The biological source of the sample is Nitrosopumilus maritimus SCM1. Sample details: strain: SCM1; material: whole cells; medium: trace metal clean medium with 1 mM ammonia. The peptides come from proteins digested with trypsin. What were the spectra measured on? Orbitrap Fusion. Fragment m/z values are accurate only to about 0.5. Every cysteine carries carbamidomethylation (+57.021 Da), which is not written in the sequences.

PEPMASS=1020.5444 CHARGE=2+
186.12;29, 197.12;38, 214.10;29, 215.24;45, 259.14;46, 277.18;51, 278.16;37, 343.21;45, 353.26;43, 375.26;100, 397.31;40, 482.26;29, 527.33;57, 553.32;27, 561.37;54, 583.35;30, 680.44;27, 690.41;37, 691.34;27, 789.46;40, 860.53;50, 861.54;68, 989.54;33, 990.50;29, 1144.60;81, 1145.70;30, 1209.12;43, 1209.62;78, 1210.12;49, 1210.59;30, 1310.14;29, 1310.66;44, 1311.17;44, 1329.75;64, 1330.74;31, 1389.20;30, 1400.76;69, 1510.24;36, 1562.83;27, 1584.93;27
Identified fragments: 1144.60 = y10 | 1400.76 = y13 | 861.54 = y7 | 1329.75 = y12 | 527.33 = b6 | 343.21 = b4 | 1330.74 = y12 13C | 1145.70 = y10 13C | 1584.93 = y15
Possible peptides:
* DGGLIAIAGQPDAPNVEFKK: 90%
Mods: none
Monoisotopic mass: 2039.0688 Da
Precursor mass error: +2.7 ppm
Intensity explained: 27%
Bonds covered: 7 of 19
Source protein: MIP18 family-like domain-containing protein (Nmar_0172, A9A1U7)
Observed mass: 2039.074 Da
Order taken from the database: D1-L4, G9-Q10, P11-A13, P14-K20